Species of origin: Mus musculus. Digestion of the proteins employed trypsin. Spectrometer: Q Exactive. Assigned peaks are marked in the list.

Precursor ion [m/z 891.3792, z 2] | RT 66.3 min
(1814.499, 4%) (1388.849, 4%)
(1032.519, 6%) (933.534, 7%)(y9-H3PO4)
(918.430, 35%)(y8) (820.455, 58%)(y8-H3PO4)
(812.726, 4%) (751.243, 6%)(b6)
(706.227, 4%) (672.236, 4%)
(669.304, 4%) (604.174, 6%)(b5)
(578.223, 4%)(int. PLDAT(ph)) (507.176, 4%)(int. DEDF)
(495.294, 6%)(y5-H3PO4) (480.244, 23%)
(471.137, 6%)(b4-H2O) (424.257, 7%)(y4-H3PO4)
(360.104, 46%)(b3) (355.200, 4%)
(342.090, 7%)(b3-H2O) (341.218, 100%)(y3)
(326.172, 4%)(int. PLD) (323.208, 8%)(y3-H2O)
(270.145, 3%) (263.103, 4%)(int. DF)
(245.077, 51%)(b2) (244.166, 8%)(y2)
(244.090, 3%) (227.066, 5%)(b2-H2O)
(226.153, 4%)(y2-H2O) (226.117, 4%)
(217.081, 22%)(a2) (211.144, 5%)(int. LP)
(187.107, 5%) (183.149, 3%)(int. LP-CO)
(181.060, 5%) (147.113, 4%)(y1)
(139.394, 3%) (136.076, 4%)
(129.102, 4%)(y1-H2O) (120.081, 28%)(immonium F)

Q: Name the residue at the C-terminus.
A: Lysine, symbol K.

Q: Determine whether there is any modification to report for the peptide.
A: Yes. Modification(s): phosphorylation on T12.

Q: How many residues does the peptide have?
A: It has 15 residues.

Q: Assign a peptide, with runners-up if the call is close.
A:
- DEDEDFLPLDAT(ph)PPK: secure, 99%